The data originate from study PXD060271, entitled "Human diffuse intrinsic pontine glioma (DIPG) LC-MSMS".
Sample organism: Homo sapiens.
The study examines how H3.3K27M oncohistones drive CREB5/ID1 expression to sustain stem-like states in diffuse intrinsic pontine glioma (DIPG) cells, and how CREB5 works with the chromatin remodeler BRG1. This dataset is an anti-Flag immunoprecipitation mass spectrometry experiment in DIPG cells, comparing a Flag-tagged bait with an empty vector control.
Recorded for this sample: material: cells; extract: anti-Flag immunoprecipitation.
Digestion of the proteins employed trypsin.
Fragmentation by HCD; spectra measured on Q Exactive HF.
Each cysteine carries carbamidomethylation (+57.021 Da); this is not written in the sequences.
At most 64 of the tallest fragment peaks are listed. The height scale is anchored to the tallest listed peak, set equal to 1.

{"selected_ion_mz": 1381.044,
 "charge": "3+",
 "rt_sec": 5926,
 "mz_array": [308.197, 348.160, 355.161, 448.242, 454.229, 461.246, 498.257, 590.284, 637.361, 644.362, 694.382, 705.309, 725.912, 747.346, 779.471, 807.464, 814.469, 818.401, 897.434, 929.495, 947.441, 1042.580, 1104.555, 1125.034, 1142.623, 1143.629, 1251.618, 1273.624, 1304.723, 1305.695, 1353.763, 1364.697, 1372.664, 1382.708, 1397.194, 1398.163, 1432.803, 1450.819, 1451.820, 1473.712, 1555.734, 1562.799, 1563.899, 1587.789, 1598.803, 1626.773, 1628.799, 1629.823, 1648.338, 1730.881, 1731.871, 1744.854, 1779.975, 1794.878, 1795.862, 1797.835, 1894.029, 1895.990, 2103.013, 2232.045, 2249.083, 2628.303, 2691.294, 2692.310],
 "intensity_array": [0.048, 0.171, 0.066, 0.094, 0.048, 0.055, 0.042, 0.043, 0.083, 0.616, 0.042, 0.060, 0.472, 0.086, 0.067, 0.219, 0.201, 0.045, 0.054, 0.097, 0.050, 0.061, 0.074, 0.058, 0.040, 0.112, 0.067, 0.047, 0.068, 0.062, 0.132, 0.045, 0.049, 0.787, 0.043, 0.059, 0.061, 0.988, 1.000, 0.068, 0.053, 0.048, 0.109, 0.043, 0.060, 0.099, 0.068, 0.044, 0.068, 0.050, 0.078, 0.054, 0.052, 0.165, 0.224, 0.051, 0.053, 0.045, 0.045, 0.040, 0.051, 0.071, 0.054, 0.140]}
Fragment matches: y4 at 448.242 | y6 +PV at 644.362 | y8 +GI at 814.469 | y9 +D at 929.495 | y10 +I at 1042.580 | y11 +T at 1143.629 | y13 +PL at 1353.763 | y14 +P at 1450.819 | y14 2+ at 725.912 | y15 +L at 1563.899 | y17 +SE at 1779.975 | y18 +N at 1894.029 | b3 +SM(+15.99)I at 348.160 | b4 +L at 461.246 | b5 +E at 590.284 | b6 +D at 705.309 | b7 +L at 818.401 | b8 +E at 947.441 | b14 at 1555.734 | b15 +A at 1626.773 | b17 +PA at 1794.878 | b25 at 2691.294 | y14-H2O at 1432.803 | int(LPP) at 308.197 | int(PQE) at 355.161 | int(PQEV) at 454.229 | int(PVSVD) at 498.257 | int(PPLTID) at 637.361 | y14 M+1 at 1451.820 | b25 M+1 at 2692.310
Proposed peptide: SM(+15.99)ILEDLESALAEHAPAPQEVNSELPPLTIDGIPVSVDK
Confidence: confident, 99%
Modified residues: oxidation on M2; Monoisotopic mass: 4140.0824 Da; Intensity explained: 64%; Bond coverage: 20 of 38; Protein match: Nuclear respiratory factor 1 (NRF1, Q16656); Protein positions: 161-199; Species: Homo sapiens; Order not fixed by the main ion series: S1-I3, S9-H14, P16-A17, P18-V21, S23-E24, P27-L28, G32-I33, P34-V35, S36-K39